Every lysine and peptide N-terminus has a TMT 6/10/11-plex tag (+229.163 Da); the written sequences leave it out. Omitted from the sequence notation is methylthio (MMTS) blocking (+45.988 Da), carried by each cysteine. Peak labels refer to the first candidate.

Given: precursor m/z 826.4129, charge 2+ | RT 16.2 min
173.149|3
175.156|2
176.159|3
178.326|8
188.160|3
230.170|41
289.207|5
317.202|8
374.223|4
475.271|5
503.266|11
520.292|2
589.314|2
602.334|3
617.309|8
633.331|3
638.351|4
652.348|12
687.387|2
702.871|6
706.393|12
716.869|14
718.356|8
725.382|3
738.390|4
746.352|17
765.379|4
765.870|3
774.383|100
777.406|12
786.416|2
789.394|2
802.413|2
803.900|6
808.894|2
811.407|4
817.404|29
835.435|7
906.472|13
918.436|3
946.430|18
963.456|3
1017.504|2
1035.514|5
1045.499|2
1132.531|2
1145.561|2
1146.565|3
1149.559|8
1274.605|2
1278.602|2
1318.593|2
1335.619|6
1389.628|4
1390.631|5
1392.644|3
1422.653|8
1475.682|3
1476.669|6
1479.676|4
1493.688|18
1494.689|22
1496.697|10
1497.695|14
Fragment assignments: 835.44 y5 | 906.47 y6 | 1035.51 y7 | 1149.56 y8 | 1278.60 y9 | 1335.62 y10 | 317.20 b1 | 374.22 b2 | 503.27 b3 | 617.31 b4 | 746.35 b5 | 1017.50 y7-H2O | 1132.53 y8-NH3 | 1318.59 y10-NH3 | 765.38 b10-NH3^2+ | 289.21 a1 | 475.27 a3 | 589.31 a4 | 718.36 a5 | 602.33 internal KED | 230.17 whole tag
Possible sequences: {"SGENEAQKEDS": "99%"}
Modified residues: only the fixed ones | Monoisotopic mass: 1650.8103 Da | Mass error: +0.6 ppm | Backbone bonds with an ion: 6 of 10 | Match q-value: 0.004 | Taxon: Mus musculus | Measured neutral mass: 1650.811 Da | Cleavage: one end was not made by the enzyme

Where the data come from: Taxonomy: Mus musculus. Recorded for this sample: strain: C57BL/6J; material: quadriceps muscle; extract: TiO2 phosphopeptide enrichment (acetyl-lysine flow-through); sex: male; mixed groups: young, aged, aged + Corylin, pooled reference. Cleaved with trypsin. Acquired on Orbitrap Fusion Lumos.